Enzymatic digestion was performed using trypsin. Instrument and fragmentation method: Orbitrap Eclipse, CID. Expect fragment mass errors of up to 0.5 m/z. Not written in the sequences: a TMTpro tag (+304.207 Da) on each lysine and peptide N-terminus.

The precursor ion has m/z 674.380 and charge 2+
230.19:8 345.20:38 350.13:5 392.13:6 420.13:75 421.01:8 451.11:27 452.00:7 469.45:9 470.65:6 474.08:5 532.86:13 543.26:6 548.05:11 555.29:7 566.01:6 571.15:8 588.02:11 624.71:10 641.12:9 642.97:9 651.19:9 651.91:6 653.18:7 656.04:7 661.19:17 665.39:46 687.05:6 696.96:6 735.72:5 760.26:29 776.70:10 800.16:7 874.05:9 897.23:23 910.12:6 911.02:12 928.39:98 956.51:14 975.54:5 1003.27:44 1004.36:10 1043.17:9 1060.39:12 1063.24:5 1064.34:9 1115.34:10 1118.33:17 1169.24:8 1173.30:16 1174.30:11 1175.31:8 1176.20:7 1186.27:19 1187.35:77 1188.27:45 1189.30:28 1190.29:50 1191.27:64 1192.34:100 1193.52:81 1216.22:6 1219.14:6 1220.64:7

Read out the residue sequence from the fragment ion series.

A precursor at m/z 674.380 with charge 2+ means a neutral mass of 1346.745 Da.

For the y series, read from the C-terminus and start from water plus a proton (19.018):
y? 345.20: +326.18 = perhaps Y + Y
y? 474.08: +128.88 = E
y? 588.02: +113.94 = N
y? 687.05: +99.03 = V
y? 800.16: +113.11 = L/I
y? 928.39: +128.23 = Q
From: last y ion; to: whole peptide (MH+); difference: 419.36 = D with the terminal +304.21

b series, read from the N-terminus, starting from a proton (1.007):
b1 420.13: +419.12 = D with the terminal +304.21
b2 548.05: +127.92 = Q
b3 661.19: +113.14 = L/I
b4 760.26: +99.07 = V
b6 1003.27: +243.01 = a mass that would fit D + Q, or E + N, or G + W, or R + S
b7 1060.39: +57.12 = G
b8 1173.30: +112.91 = L/I
Whole peptide (MH+, less water) minus the last b ion: 156.44 = R

For the matched peptide, DQLVNEGIR, the calculated mass is 1346.748 Da. The masses do not tell L from I, so that choice is not read from the ladders.

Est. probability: 99%
Peak identities: y3 345.20; a1 392.13; b1 420.13; b1 M+1 421.01; y4 474.08; b2 548.05; y5-NH3 571.15; y5 588.02; b3 661.19; prec-H2O++ 665.39; y6 687.05; b4 760.26; y7 800.16; y8 928.39; b6 1003.27; b6 M+1 1004.36; b7 1060.39; b8 1173.30; b8 M+1 1174.30